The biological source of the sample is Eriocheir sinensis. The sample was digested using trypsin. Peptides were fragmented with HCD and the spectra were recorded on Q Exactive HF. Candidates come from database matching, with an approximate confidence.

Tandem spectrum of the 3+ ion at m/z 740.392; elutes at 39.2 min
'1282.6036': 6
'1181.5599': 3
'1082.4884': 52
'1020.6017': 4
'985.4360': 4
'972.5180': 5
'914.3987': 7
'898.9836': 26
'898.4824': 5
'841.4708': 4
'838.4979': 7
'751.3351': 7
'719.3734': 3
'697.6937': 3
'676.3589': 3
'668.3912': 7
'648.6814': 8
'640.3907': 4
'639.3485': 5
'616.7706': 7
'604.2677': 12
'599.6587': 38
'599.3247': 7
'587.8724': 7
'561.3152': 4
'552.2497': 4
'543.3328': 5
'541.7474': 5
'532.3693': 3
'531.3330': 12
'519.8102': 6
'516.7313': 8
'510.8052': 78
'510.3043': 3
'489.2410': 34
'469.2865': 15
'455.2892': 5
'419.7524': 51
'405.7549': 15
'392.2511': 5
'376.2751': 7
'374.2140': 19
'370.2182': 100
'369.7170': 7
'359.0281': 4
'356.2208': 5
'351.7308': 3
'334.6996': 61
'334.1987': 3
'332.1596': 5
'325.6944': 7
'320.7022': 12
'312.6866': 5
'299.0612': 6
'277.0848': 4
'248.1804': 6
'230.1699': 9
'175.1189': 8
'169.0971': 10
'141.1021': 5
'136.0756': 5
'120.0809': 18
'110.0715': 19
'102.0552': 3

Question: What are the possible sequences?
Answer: (+229.16)-TVTHAVVTVPAYFN(+0.98)DAQR (99%)

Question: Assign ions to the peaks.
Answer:
m/z 110.0715: imm(H)
m/z 120.0809: imm(F)
m/z 136.0756: imm(Y)
m/z 141.1021: int(PA-CO)
m/z 169.0971: int(PA)
m/z 175.1189: y1
m/z 230.1699: intact tag
m/z 325.6944: b4-H2O++
m/z 332.1596: int(PAY)
m/z 334.6996: b4++
m/z 370.2182: b5++
m/z 374.2140: y3
m/z 419.7524: b6++
m/z 469.2865: b7++
m/z 489.2410: y4
m/z 510.8052: b8-H2O++
m/z 519.8102: b8++
m/z 531.3330: b3
m/z 541.7474: y9++
m/z 604.2677: y5
m/z 668.3912: b4
m/z 751.3351: y6
m/z 838.4979: b6
m/z 914.3987: y7
m/z 985.4360: y8
m/z 1020.6017: b8-H2O
m/z 1082.4884: y9
m/z 1181.5599: y10
m/z 1282.6036: y11

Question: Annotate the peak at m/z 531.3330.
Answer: The signal at m/z 531.3330 corresponds to b3, namely the first 3 residues (TVT), charge 1+.

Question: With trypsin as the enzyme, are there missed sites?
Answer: Missed cleavages: none.